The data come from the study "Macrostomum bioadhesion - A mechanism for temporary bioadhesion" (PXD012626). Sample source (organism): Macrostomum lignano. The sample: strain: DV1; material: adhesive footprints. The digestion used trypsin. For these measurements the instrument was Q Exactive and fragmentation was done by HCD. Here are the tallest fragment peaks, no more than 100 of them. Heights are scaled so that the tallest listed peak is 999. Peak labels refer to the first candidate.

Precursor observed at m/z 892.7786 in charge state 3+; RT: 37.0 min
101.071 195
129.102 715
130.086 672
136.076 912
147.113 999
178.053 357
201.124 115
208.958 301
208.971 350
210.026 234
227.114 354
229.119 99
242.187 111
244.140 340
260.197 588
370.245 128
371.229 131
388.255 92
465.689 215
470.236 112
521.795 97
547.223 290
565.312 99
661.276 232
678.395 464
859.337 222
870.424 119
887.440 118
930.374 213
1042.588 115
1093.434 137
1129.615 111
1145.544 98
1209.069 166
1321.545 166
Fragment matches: 147.11 is y1 | 136.08 is immonium Y | 129.10 is y1-H2O | 130.09 is y1-NH3 | 260.20 is y2 | 678.40 is y11++ | 227.11 is b2-NH3 | 244.14 is b2 | 547.22 is b9++ | 661.28 is b11++ | 859.34 is b7 | 465.69 is b8++ | 930.37 is b8 | 101.07 is immonium Q | 1321.55 is b11 | 1209.07 is b20++ | 1093.43 is b9 | 371.23 is y3-NH3 | 370.25 is y3-H2O | 201.12 is internal-LS | 1042.59 is y8 | 470.24 is b4 | 1129.62 is y9 | 242.19 is y2-H2O | 565.31 is y9++ | 229.12 is internal-ID | 521.80 is y8++ | 388.26 is y3
Proposed peptides:
1) SRPEC[Carbamidomethyl]NDAYIDLLSPRQC[Carbamidomethyl]LQIK - secure
PTMs: carbamidomethylation on C5 and carbamidomethylation on C18 | Explained intensity: 84% | Backbone bonds with an ion: 11 of 21 | Neutral mass: 2675.314 Da